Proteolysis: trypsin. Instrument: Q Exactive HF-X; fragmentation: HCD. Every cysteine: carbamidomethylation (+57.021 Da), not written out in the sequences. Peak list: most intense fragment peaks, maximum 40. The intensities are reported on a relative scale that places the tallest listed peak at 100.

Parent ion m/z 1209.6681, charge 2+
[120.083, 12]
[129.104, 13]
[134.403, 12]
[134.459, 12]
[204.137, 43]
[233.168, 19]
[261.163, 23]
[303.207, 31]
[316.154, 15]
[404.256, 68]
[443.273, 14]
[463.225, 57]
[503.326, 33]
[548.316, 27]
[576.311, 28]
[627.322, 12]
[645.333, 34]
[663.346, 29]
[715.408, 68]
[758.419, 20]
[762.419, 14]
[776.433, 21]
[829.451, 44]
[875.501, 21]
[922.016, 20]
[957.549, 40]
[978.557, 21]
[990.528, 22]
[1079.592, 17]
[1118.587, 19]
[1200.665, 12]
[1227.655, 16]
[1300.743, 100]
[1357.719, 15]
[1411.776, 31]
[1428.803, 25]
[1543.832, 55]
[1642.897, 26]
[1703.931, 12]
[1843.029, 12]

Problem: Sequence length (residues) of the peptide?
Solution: 22 amino acid residues.

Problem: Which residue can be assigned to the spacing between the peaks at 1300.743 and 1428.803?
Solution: Observed 128.060, residue mass 128.059, matched to glutamine (Q).

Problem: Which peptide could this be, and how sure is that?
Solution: FLSDISLVDQPFVKNPDVTVGK, 99%

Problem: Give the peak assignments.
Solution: y2 +GK (204.14) | y3 +V (303.21) | y4 +T (404.26) | y5 +V (503.33) | y7 +PD (715.41) | y8 +N (829.45) | y9 +K (957.55) | y12 +PFV (1300.74) | y13 +Q (1428.80) | y14 +D (1543.83) | y15 +V (1642.90) | y17 +SL (1843.03) | y17 2+ (922.02) | y18 2+ +I (978.56) | y20 2+ +SD (1079.59) | b2 +FL (261.16) | b4 +SD (463.23) | b5 +I (576.31) | b6 +S (663.35) | b7 +L (776.43) | b8 +V (875.50) | b9 +D (990.53) | b10 +Q (1118.59) | b15 (1703.93) | y1-H2O (129.10) | y13-NH3 (1411.78) | b6-H2O (645.33) | b7-H2O (758.42) | a2 (233.17) | a5 (548.32) | p-H2O 2+ (1200.67) | int LSD (316.15) | imm. F (120.08)

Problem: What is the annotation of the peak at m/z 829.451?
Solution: The peak at m/z 829.451 comes from y8, that is, the last 8 residues (NPDVTVGK), charge 1+.